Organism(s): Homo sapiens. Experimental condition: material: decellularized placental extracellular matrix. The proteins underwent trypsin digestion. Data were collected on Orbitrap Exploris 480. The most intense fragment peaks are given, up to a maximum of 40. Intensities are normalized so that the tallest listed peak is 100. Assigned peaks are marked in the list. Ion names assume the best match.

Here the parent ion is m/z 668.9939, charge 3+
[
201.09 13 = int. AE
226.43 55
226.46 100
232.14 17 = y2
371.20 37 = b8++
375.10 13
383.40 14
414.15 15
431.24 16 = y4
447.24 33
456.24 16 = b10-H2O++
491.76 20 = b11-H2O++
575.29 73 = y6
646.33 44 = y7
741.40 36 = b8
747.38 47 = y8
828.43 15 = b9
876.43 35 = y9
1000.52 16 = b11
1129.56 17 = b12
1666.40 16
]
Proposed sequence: RAGNSLAASTAEETAGSAQGR, probability 0.90
Formula: C78H133N29O33; Calculated mass: 2003.9621 Da; Matched intensity: 62%; Cleavages seen: 9 of 20; Protein match: Laminin subunit beta-2 (LAMB2, P55268); Taxon: Homo sapiens; Neutral mass: 2003.960 Da; Order taken from the database: R1-A8, T10-A11, G16-S17, A18-Q19, G20-R21